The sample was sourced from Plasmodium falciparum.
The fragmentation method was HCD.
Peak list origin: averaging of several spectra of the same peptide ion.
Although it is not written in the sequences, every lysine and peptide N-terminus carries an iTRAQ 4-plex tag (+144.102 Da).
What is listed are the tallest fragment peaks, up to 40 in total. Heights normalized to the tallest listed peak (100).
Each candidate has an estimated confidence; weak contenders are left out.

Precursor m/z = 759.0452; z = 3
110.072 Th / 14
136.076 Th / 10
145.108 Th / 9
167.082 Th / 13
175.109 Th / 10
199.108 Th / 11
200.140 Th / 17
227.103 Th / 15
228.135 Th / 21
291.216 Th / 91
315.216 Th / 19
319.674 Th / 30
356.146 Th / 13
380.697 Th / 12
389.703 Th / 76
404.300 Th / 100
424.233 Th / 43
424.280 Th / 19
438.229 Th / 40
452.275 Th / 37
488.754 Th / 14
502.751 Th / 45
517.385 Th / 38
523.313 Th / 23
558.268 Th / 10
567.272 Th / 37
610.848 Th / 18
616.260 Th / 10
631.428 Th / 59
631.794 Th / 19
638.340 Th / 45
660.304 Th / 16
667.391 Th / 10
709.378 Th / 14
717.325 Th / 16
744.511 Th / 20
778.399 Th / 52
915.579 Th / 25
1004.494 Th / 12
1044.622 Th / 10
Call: AVHADAS(ph)PEEEGNLNILK
How sure: secure
Close rivals: none
Formula: C89[13C]6H156N25[15N]2O35P
Calculated monoisotopic mass: 2274.1137 Da
Backbone bonds with an ion: 12 of 17
Residues whose order the peaks leave open: A1-V2, S7-E10, G12-N13
Fragment assignments:
110.072 Th / 14 immonium H
136.076 Th / 10 ?
145.108 Th / 9 intact tag
167.082 Th / 13 ?
175.109 Th / 10 ?
199.108 Th / 11 int(PE-CO)
200.140 Th / 17 int(NL-CO)
227.103 Th / 15 int(PE)
228.135 Th / 21 int(NL)
291.216 Th / 91 y1
315.216 Th / 19 b2
319.674 Th / 30 b5(2+)
356.146 Th / 13 int(PEE)
380.697 Th / 12 ?
389.703 Th / 76 b7-H3PO4(2+)
404.300 Th / 100 y2
424.233 Th / 43 ?
424.280 Th / 19 a3
438.229 Th / 40 b8-H3PO4(2+)
452.275 Th / 37 b3
488.754 Th / 14 ?
502.751 Th / 45 b9-H3PO4(2+)
517.385 Th / 38 y3
523.313 Th / 23 b4
558.268 Th / 10 ?
567.272 Th / 37 b10-H3PO4(2+)
610.848 Th / 18 ?
616.260 Th / 10 b10(2+)
631.428 Th / 59 y4
631.794 Th / 19 b11-H3PO4(2+)
638.340 Th / 45 b5
660.304 Th / 16 b12-H3PO4(2+)
667.391 Th / 10 ?
709.378 Th / 14 b6
717.325 Th / 16 b13-H3PO4(2+)
744.511 Th / 20 y5
778.399 Th / 52 b7-H3PO4
915.579 Th / 25 y7
1004.494 Th / 12 b9-H3PO4
1044.622 Th / 10 y8